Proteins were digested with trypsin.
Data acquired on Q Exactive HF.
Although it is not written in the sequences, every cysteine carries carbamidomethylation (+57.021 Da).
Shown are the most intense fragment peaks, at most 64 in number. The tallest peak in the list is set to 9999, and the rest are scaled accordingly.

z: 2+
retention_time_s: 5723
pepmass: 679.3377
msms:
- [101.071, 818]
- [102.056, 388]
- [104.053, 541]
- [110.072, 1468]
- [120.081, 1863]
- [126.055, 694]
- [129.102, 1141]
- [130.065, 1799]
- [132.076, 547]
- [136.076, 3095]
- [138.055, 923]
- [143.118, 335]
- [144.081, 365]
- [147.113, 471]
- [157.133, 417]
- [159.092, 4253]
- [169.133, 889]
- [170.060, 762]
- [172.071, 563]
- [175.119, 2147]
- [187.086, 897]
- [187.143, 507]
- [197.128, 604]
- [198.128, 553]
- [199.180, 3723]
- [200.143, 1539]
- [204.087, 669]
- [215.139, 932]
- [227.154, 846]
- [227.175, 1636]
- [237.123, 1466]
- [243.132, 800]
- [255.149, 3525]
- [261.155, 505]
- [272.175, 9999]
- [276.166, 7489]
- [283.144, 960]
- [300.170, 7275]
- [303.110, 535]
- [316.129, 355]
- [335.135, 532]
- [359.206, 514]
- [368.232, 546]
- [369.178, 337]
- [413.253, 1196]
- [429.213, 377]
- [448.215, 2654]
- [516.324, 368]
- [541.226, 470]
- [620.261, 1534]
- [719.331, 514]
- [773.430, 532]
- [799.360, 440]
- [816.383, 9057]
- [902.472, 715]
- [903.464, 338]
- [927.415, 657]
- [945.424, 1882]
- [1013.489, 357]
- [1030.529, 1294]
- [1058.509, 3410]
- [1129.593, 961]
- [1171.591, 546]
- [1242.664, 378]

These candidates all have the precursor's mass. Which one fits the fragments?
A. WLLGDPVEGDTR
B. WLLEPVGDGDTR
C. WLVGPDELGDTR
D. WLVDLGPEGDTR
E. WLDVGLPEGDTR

B - WLLEPVGDGDTR. Per candidate, the matched b and y ions number 8 for A, 11 for B, 6 for C, 6 for D and 6 for E.

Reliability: 0.99
Annotated peaks:
102.056 imm. E
159.092 imm. W
169.133 int. PV-28
175.119 y1
197.128 int. PV
215.139 int. LE-28
243.132 int. LE
272.175 a2
276.166 y2
300.170 b2
369.178 int. PVGD
413.253 b3
448.215 y4
541.226 int. PVGDGD
620.261 y6
719.331 y7
799.360 y8-17
816.383 y8
927.415 y9-18
945.424 y9
1058.509 y10
1171.591 y11
Likely co-fragmented peptide: LLTYGNMLVQEQENVKR (3+), giving b2 227.175, y4 516.324, y6 773.430, y7 902.472, y8 1030.529, y9 1129.593